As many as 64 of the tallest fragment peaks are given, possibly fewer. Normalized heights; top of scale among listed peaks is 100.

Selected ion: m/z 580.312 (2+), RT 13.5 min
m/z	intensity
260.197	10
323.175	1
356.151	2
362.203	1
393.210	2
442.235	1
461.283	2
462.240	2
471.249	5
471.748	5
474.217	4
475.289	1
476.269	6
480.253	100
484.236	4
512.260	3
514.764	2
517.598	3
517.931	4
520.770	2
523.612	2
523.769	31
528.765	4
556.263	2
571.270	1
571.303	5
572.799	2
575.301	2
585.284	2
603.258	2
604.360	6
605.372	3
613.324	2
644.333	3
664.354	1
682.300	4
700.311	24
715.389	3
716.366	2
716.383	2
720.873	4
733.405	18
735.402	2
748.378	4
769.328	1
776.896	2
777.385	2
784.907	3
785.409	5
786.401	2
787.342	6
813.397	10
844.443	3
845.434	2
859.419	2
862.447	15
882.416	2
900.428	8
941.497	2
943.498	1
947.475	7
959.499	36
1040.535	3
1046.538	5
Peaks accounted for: y_2+ at 260.197 | y_8-H2O++ at 471.249 | y_8-H2O++ 13C at 471.748 | internal-EKTD at 474.217 | y_4+ at 476.269 | y_8++ at 480.253 | internal-PEEK at 484.236 | y_9-H2O++ at 514.764 | y_9++ at 523.769 | b_5+ at 556.263 | precursor-H2O++ at 571.303 | internal-PEEKT at 585.284 | y_5+ at 604.360 | internal-PEEKTD at 700.311 | y_6-H2O+ at 715.389 | y_6-NH3+ at 716.383 | y_6+ at 733.405 | b_7+ at 785.409 | y_7-H2O+ at 844.443 | y_7+ at 862.447 | b_8-H2O+ at 882.416 | b_8+ at 900.428 | y_8-H2O+ at 941.497 | y_8+ at 959.499 | y_9+ at 1046.538
Best hit: LSPEEKTDLK
Confidence: firm, 99%
Chemical formula: C50H86N12O19
Theoretical neutral mass: 1158.6132 Da
Backbone bonds with an ion: 8 of 9
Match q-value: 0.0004
Order not fixed by the main ion series: L9-K10

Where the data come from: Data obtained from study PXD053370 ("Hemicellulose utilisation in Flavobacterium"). This one is from Flavobacterium sp. F52. Digestion protease: trypsin. Which instrument? Orbitrap Fusion.